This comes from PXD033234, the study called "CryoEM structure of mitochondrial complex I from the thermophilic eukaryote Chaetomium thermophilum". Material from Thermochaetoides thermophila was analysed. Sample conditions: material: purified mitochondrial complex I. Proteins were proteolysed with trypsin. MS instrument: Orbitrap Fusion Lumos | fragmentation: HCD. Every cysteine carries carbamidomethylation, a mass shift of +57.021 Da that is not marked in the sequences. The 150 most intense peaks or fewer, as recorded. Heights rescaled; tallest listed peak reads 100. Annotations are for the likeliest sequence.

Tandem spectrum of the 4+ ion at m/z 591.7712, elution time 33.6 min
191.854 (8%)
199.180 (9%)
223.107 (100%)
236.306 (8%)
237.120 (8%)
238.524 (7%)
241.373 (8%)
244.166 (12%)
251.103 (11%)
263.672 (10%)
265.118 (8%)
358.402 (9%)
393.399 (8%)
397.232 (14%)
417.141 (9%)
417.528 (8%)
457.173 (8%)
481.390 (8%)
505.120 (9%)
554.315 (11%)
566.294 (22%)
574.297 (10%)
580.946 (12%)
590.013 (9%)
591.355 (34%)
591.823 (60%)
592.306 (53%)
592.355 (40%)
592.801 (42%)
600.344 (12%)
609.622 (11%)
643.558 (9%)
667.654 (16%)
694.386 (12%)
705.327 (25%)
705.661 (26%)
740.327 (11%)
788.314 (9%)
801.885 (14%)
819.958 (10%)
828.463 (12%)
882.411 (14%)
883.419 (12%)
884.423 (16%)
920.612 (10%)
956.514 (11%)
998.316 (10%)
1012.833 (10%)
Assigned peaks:
  223.107 a2
  251.103 b2
  397.232 y6++
  566.294 y4
  609.622 y15+++
  694.386 y5
  705.327 y18+++
  705.661 y18+++ isotope
  801.885 y13++
Likeliest peptide: SYDATSHFETTTDDVKDIYR - 90%
Modifications: none | Monoisotopic mass: 2363.0553 Da | Precursor error: +0.1 ppm | Explained intensity: 29% | Stretches of unproven order: S1-Y2, D3-T5, S6-H7, F8-D14, D17-R20